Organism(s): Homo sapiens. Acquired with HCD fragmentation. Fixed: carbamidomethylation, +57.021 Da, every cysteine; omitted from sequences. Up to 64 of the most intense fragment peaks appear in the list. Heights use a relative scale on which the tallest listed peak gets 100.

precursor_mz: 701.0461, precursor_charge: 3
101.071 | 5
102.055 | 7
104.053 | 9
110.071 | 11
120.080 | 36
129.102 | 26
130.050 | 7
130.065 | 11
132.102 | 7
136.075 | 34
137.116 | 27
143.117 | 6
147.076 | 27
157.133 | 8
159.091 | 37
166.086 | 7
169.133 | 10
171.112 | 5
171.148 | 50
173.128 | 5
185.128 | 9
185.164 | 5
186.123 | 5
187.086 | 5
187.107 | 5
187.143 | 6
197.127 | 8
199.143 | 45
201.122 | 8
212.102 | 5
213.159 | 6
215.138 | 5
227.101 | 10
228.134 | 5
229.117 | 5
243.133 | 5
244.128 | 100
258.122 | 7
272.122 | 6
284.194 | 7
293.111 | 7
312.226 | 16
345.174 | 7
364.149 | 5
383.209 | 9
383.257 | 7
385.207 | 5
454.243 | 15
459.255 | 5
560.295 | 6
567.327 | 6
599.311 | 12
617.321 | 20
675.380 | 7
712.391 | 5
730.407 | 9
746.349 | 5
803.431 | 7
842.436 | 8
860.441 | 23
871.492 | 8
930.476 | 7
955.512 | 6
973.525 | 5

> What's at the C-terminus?
Glutamine, i.e. Q.

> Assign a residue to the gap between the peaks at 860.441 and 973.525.
The spacing comes out at 113.084. That corresponds to leucine or isoleucine (L/I), residue mass 113.084.

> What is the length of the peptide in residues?
20 residues long.

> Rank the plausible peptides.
{"VVLAYEPVWAIGTGKTATPQ": "very strong"}

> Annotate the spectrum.
- imm(Q), 101.071
- imm(E), 102.055
- y1-NH3, 130.050
- imm(Y), 136.075
- internal IG-CO, 143.117
- y1, 147.076
- internal LA-CO, 157.133
- imm(W), 159.091
- internal PV-CO, 169.133
- internal IG, 171.112
- a2, 171.148
- internal LA, 185.128
- internal VL-CO, 185.164
- internal GK, 186.123
- internal PV, 197.127
- b2, 199.143
- internal VL, 213.159
- y2-NH3, 227.101
- y2, 244.128
- internal WA, 258.122
- internal VLA, 284.194
- internal YE, 293.111
- b3, 312.226
- y3, 345.174
- internal AYE, 364.149
- internal PVW, 383.209
- internal PVWA, 454.243
- internal PVWAI, 567.327
- y8, 803.431
- y9-H2O, 842.436
- y9, 860.441
- b8, 871.492
- y10-H2O, 955.512
- y10, 973.525